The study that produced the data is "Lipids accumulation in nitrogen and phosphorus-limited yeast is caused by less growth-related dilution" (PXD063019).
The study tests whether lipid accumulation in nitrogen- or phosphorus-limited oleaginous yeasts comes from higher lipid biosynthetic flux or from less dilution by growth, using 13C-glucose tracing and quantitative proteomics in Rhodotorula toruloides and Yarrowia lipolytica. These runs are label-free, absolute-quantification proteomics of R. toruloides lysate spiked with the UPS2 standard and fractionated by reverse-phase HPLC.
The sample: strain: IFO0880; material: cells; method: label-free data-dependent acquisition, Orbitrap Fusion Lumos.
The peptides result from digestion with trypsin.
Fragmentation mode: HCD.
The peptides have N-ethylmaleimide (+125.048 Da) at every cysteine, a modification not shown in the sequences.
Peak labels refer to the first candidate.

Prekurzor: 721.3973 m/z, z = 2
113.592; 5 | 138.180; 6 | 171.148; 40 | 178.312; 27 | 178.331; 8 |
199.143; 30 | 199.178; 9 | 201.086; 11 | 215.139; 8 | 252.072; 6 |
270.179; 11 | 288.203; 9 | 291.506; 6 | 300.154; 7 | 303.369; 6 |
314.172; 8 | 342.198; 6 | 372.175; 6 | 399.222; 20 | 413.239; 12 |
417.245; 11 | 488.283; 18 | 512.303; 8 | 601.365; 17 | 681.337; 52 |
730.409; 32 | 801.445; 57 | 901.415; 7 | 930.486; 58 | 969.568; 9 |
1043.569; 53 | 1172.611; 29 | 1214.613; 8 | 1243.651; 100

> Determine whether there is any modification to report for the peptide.
None to report.

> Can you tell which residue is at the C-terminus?
R (arginine).

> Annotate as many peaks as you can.
288.203: y2 +LR; 417.245: y3 +E; 488.283: y4 +A; 601.365: y5 +L; 730.409: y6 +E; 801.445: y7 +A; 930.486: y8 +E; 1043.569: y9 +L; 1172.611: y10 +E; 1243.651: y11 +A; 199.143: b2 +VV; 270.179: b3 +A; 399.222: b4 +E; 512.303: b5 +L; 171.148: a2; 201.086: internal-AE; 300.154: internal-VAE; 314.172: internal-AEL; 372.175: internal-ELE; 413.239: internal-VAEL

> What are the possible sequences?
VVAELEAELAELR [0.99]

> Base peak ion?
The ion y11 accounts for m/z 1243.651: the last 11 residues (AELEAELAELR), charge 1+.

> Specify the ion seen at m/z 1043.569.
It is y9 at m/z 1043.569: the last 9 residues (LEAELAELR), charge 1+.

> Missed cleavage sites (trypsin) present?
The peptide contains none.

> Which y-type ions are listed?
y2, y3, y4, y5, y6, y7, y8, y9, y10 and y11.